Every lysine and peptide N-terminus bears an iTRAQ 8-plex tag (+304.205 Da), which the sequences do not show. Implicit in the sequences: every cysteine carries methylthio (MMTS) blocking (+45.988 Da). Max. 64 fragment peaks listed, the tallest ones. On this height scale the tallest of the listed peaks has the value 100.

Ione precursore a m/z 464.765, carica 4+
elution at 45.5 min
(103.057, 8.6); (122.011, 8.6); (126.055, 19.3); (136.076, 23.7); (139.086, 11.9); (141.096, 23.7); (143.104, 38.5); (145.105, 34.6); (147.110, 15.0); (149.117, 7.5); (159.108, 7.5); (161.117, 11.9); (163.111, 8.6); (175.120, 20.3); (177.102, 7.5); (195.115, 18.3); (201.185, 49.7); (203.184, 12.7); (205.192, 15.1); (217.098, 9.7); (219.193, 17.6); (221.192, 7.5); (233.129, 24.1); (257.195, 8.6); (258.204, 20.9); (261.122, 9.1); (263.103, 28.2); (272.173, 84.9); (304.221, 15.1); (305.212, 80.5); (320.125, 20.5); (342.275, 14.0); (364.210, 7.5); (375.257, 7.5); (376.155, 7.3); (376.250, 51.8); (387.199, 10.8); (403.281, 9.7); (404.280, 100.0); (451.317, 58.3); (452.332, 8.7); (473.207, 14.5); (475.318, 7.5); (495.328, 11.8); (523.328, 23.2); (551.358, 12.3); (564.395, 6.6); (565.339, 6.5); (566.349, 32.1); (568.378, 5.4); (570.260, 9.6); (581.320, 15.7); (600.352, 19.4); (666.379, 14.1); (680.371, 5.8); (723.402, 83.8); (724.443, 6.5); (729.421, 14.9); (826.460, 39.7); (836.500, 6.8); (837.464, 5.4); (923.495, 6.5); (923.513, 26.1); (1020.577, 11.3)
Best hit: VFDGIPPPYDK, probability 0.99
Elemental formula: C74[13C]14H134N18[15N]2O23; Calculated monoisotopic mass: 1855.0341 Da; Observed mass: 1855.031 Da
Peak assignments: 136.08 [Imm-Y]; 305.21 [whole tag]; 320.13 [internal FDG]; 376.16 [internal PYD]; 404.28 [b1]; 451.32 [y1]; 473.21 [internal PPYD]; 551.36 [b2]; 566.35 [y2]; 570.26 [internal PPPYD]; 666.38 [b3]; 723.40 [b4]; 729.42 [y3]; 826.46 [y4]; 923.51 [y5]; 1020.58 [y6]

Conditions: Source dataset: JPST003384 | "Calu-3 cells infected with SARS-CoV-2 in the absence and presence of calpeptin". Taxon: Homo sapiens. Sample details: strain: Calu-3; material: cells. For digestion, trypsin was used. Spectrometer: TripleTOF 5600.